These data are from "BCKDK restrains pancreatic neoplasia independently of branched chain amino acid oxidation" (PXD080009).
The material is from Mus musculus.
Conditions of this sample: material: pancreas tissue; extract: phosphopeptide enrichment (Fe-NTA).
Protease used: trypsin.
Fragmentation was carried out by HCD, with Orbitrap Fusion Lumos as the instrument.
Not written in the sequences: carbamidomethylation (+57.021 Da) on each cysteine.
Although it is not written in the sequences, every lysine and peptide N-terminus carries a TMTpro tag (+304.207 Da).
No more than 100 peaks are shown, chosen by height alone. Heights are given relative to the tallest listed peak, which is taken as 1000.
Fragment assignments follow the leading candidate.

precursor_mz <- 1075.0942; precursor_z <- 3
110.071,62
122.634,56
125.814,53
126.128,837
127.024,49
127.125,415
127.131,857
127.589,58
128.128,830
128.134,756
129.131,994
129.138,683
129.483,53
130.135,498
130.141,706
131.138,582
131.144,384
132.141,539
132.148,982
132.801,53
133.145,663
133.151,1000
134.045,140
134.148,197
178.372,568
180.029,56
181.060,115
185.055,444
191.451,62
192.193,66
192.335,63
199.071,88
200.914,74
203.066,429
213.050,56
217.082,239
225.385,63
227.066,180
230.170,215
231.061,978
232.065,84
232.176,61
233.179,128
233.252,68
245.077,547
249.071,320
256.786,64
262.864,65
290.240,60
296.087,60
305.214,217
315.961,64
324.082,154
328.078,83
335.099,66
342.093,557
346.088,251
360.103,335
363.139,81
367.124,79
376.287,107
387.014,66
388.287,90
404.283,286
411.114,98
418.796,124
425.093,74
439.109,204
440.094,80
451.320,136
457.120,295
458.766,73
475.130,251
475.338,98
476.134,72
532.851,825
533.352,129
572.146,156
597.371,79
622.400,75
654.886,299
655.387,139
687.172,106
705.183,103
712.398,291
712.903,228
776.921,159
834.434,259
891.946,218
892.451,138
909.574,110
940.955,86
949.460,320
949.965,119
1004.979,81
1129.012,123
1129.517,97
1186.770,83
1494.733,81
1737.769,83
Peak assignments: 249.071 y2 +DD; 404.283 b1 +V; 418.796 b2 2+ +K; 475.338 b3 2+ +L; 532.851 b4 2+ +D; 597.371 b5 2+ +E; 654.886 b6 2+ +D; 712.398 b7 2+ +D; 776.921 b8 2+ +E; 834.434 b9 2+ +D; 891.946 b10 2+ +D; 949.460 b11 2+ +D; 1129.012 b14 2+ +EDD; 231.061 y2-H2O; 346.088 y3-H2O; 705.183 y6-H2O; 940.955 b11-NH3 2+; 1004.979 b12-H2O 2+; 376.287 a1; 342.093 internal-DED-H2O; 360.103 internal-DED; 475.130 internal-DEDD; 305.214 tag ion; 126.128 reporter ion; 127.125 reporter ion; 127.131 reporter ion; 128.128 reporter ion; 128.134 reporter ion; 129.131 reporter ion; 129.138 reporter ion; 130.135 reporter ion; 130.141 reporter ion; 131.138 reporter ion; 131.144 reporter ion; 132.141 reporter ion; 132.148 reporter ion; 133.145 reporter ion; 133.151 reporter ion; 134.148 reporter ion; 232.065 y2-H2O M+1; 476.134 internal-DEDD M+1; 533.352 b4 2+ M+1; 655.387 b6 2+ M+1; 712.903 b7 2+ M+1; 892.451 b10 2+ M+1; 949.965 b11 2+ M+1; 1129.517 b14 2+ M+1
Proposed peptide: VKLDEDDEDDDEDDEDDEDDDD 99%
Chemical formula: C114[13C]14H189N25[15N]4O67 | Monoisotopic mass: 3222.2625 Da | Precursor error: -0.5 ppm | Source protein: Nucleophosmin (Npm1, Q61937) | Position in protein: 156-177 | Precursor neutral mass: 3222.261 Da | Order taken from the database: E12-D14, E15-D20